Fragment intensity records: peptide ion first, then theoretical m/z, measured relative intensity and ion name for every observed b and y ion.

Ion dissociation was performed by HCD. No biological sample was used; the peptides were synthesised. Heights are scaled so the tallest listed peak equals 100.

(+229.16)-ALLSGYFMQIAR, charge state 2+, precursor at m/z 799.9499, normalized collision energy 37
175.119	64	y1
246.156	11	y2
301.207	100	b1
359.240	6	y3
414.291	79	b2
487.299	6	y4
527.375	36	b3
614.407	17	b4
671.429	30	b5
765.408	6	y6
834.492	45	b6
928.471	4	y7
981.561	30	b7
985.492	11	y8
1072.524	26	y9
1112.601	13	b8
1185.609	15	y10
1240.660	4	b9
1298.693	9	y11
1353.744	2	b10
1424.781	6	b11

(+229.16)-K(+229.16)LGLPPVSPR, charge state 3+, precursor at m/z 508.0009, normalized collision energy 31
175.119	9	y1
272.172	5	y2
278.166	7	y5^2
294.218	13	b1^2
326.692	39	y6^2
350.760	13	b2^2
359.204	3	y3
379.270	37	b3^2
435.812	100	b4^2
484.339	16	b5^2
532.865	1	b6^2
555.325	22	y5
582.399	19	b7^2
587.428	2	b1
625.915	28	b8^2
652.378	67	y6
674.442	3	b9^2
757.534	6	b3
765.462	4	y7
822.483	11	y8
870.618	22	b4
935.567	7	y9

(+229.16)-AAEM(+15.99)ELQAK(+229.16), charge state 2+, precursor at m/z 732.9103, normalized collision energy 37
301.207	100	b1
372.244	71	b2
376.276	94	y1
447.313	88	y2
501.287	100	b3
575.371	71	y3
648.322	12	b4
688.456	71	y4
777.365	24	b5
817.498	41	y5
890.449	18	b6
964.534	6	y6
1018.508	18	b7
1089.545	12	b8
1093.576	6	y7
1164.613	6	y8

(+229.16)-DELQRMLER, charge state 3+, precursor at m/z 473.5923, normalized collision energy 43
175.119	100	y1
304.162	17	y2
345.197	59	b1
352.697	4	y5^2
416.727	4	y6^2
417.246	27	y3
436.245	38	b5^2
473.269	13	y7^2
474.240	96	b2
501.766	8	b6^2
537.790	23	y8^2
548.286	32	y4
587.324	26	b3
622.829	6	b8^2
715.382	8	b4

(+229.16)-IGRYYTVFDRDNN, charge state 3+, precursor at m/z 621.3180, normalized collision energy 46
247.104	9	y2
278.692	62	b3^2
343.254	69	b1
360.224	5	b4^2
400.276	36	b2
441.755	7	b5^2
492.279	28	b6^2
518.232	100	y4
541.813	21	b7^2
556.377	7	b3
615.348	10	b8^2
633.259	38	y5
672.861	34	b9^2
780.327	45	y6
808.425	7	b11^2
879.396	21	y7
980.443	14	y8
983.551	9	b6
1143.506	9	y9

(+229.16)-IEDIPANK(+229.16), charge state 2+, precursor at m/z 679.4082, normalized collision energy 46
343.254	16	b1
376.276	12	y1
472.297	17	b2
490.319	14	y2
561.356	6	y3
587.324	100	b3
658.409	29	y4
700.408	7	b4
771.493	3	y5
797.461	2	b5
886.520	1	y6
1015.562	1	y7

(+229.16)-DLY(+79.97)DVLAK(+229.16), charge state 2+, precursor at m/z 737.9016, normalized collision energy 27
345.197	46	b1
376.276	100	y1
447.313	49	y2
458.281	10	b2
560.397	27	y3
659.465	69	y4
816.338	62	b4
915.406	18	b5
1017.522	9	y6
1028.490	28	b6
1099.527	21	b7
1130.606	19	y7

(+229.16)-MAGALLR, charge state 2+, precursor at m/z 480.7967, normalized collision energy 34
175.119	87	y1
288.203	2	y2
361.211	16	b1
401.287	2	y3
432.248	7	b2
489.269	13	b3
529.346	10	y5
560.306	76	b4
600.383	27	y6
673.390	100	b5
786.474	28	b6

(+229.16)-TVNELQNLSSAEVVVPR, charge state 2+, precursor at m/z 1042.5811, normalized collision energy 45
175.119	39	y1
272.172	55	y2
331.218	83	b1
371.240	12	y3
430.286	34	b2
470.309	11	y4
544.329	50	b3
569.377	24	y5
673.372	100	b4
698.420	5	y6
769.457	9	y7
786.456	49	b5
856.489	6	y8
914.514	32	b6
943.521	8	y9
1028.557	29	b7
1056.605	6	y10
1141.641	6	b8
1170.648	6	y11
1228.673	2	b9
1298.706	6	y12
1411.790	6	y13

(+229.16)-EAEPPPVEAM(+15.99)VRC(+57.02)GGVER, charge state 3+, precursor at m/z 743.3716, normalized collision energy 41
175.119	40	y1
304.162	2	y2
359.213	28	b1
417.206	2	y7^2
430.250	29	b2
460.251	2	y4
466.740	7	y8^2
517.273	8	y5
559.292	100	b3
656.345	26	b4
677.304	10	y6
738.358	2	y13^2
786.885	1	y14^2
835.411	1	y15^2
913.442	1	b15^2
932.473	1	y8
949.519	2	b7
1027.498	2	b17^2
1078.562	2	b8
1395.703	3	b11